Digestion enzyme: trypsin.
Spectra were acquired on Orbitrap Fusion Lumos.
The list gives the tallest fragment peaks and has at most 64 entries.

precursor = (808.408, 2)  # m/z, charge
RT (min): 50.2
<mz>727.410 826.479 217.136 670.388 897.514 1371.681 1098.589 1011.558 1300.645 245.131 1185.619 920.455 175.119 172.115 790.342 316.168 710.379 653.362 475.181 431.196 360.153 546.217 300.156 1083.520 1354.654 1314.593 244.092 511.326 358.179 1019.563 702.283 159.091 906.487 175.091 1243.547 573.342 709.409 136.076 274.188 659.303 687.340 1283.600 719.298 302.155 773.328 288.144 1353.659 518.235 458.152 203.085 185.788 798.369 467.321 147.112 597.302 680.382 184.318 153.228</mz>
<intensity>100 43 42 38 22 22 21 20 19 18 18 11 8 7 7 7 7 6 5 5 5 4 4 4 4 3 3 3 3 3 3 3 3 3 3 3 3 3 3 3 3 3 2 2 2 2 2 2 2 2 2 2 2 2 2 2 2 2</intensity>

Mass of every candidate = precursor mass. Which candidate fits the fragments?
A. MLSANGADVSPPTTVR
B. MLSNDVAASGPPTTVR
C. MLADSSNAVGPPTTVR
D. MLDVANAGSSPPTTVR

C

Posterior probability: 99%
Fragment ions: 175.12 -> y1+; 274.19 -> y2+; 573.34 -> y5+; 670.39 -> y6+; 727.41 -> y7+; 826.48 -> y8+; 897.51 -> y9+; 1011.56 -> y10+; 1098.59 -> y11+; 1185.62 -> y12+; 1300.65 -> y13+; 1371.68 -> y14+; 245.13 -> b2+; 316.17 -> b3+; 431.20 -> b4+; 719.30 -> b7+; 790.34 -> b8+; 653.36 -> y6-NH3+; 710.38 -> y7-NH3+; 1354.65 -> y14-NH3+; 702.28 -> b7-NH3+; 217.14 -> a2+; 300.16 -> internal LAD; 360.15 -> internal SSNA